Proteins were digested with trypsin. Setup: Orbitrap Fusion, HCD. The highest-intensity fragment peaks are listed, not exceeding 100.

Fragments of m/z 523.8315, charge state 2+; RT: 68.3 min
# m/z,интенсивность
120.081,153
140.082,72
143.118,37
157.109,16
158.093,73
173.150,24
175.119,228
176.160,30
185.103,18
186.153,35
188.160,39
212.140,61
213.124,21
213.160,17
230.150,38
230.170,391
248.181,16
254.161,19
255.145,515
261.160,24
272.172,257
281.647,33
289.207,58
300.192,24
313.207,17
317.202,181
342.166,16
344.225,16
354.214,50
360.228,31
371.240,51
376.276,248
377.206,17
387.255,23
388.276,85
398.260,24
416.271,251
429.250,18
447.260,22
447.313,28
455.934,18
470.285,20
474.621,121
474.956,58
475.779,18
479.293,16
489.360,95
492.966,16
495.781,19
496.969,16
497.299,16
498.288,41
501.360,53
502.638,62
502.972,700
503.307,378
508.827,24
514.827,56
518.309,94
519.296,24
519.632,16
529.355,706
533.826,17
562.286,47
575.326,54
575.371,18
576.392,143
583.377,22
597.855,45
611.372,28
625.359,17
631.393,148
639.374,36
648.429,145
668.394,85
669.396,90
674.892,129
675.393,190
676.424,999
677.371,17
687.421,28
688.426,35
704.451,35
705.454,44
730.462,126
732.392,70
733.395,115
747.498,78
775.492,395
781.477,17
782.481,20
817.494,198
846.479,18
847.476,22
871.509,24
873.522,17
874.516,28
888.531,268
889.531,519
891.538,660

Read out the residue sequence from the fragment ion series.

The uncharged mass of the precursor at m/z 523.8315 (2+) is 1045.648 Da.

y ions in order from the C-terminus, measured from water plus a proton (19.018):
y1 175.119: +156.101 = R
y2 272.172: +97.053 = P
y3 371.240: +99.068 = V
y4 518.309: +147.069 = F
y5 631.393: +113.084 = L/I
y6 730.462: +99.069 = V
MH+ - last y ion: 316.19 = S with the terminal +229.16

b ions in order from the N-terminus, measured from a proton (1.007):
b1 317.202: +316.195 = S with the terminal +229.16
b2 416.271: +99.069 = V
b3 529.355: +113.084 = L/I
b4 676.424: +147.069 = F
b5 775.492: +99.068 = V
Last b -> MH+ - H2O (whole peptide): 253.15 = a gap, perhaps P + R

The spectrum matches (+229.16)-SVLFVPR, whose calculated mass is 1045.649 Da. The ladders do not distinguish L from I.

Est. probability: 99%
Matched peaks: 120.08 (imm F), 157.11 (y(1)-H2O+), 158.09 (y(1)-NH3+), 175.12 (y(1)+), 213.16 (internal VL), 230.17 (tag ion), 254.16 (y(2)-H2O+), 255.15 (y(2)-NH3+), 261.16 (internal LF), 272.17 (y(2)+), 289.21 (a(1)+), 317.20 (b(1)+), 354.21 (y(3)-NH3+), 360.23 (internal VLF), 371.24 (y(3)+), 388.28 (a(2)+), 398.26 (b(2)-H2O+), 416.27 (b(2)+), 501.36 (a(3)+), 514.83 (p-H2O++), 518.31 (y(4)+), 529.36 (b(3)+), 631.39 (y(5)+), 648.43 (a(4)+), 676.42 (b(4)+), 730.46 (y(6)+), 747.50 (a(5)+), 775.49 (b(5)+)